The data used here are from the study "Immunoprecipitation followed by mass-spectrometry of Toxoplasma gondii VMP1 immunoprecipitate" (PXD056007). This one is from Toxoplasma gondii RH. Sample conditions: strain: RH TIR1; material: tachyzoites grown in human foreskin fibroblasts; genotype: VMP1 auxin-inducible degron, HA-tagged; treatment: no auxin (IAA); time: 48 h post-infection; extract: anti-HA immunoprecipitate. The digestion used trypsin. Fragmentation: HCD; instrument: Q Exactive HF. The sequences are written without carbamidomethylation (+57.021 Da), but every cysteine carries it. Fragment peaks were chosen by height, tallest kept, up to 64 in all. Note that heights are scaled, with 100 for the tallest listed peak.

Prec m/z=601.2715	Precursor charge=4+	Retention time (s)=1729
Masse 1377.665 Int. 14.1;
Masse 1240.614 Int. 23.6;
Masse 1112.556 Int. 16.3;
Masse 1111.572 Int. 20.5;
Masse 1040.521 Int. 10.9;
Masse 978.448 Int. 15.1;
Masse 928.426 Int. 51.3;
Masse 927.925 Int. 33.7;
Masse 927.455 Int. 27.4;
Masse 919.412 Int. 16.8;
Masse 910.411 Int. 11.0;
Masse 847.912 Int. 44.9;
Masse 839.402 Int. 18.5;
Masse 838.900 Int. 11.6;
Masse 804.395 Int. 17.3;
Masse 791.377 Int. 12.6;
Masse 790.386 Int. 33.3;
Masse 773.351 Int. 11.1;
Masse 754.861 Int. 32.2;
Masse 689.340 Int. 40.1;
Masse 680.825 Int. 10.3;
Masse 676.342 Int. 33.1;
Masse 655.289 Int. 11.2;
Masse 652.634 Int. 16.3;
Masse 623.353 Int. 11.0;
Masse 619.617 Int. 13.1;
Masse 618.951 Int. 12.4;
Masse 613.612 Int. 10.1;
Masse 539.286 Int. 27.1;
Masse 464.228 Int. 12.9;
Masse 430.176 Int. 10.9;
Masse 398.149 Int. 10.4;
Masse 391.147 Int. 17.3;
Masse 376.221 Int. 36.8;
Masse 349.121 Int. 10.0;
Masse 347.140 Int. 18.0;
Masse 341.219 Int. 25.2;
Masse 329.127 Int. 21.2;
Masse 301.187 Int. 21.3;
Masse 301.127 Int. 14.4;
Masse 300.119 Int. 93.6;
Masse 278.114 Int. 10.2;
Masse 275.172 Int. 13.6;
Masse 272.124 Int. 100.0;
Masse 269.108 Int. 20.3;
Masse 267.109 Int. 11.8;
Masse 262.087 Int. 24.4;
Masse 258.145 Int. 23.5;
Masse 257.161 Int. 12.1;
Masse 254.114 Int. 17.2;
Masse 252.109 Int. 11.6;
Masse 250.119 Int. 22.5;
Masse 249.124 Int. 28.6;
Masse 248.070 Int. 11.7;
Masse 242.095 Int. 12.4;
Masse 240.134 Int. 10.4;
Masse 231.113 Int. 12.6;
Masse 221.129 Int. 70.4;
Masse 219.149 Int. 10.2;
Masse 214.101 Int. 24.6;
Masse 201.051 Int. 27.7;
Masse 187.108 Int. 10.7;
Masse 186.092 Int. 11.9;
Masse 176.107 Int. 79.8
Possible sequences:
1) (fo)-GDVFTCSVMHEALHNHYTQK 75%
2) another sequence or form 25%
Neutral mass: 2401.057 Da
Fragment assignments:
275.172 y2
376.221 y3
539.286 y4
676.342 y5
790.386 y6
927.455 y7
464.228 y7(2+)
1040.521 y8
1111.572 y9
1240.614 y10
1377.665 y11
689.340 y11(2+)
754.861 y12(2+)
804.395 y13(2+)
847.912 y14(2+)
927.925 y15(2+)
618.951 y15(3+)
978.448 y16(2+)
652.634 y16(3+)
201.051 b2
300.119 b3
257.161 y2-18
258.145 y2-17
773.351 y6-17
910.411 y7-17
680.825 y11-17(2+)
838.900 y14-18(2+)
839.402 y14-17(2+)
919.412 y15-17(2+)
272.124 a3
187.108 int SV
221.129 int FT-28
231.113 int FT-18
248.070 int CS
249.124 int FT
252.109 int HN
262.087 int TC
267.109 int HE
269.108 int MH
329.127 int CSV-18
347.140 int CSV
349.121 int TCS
398.149 int MHE
928.426 y15(2+) 13C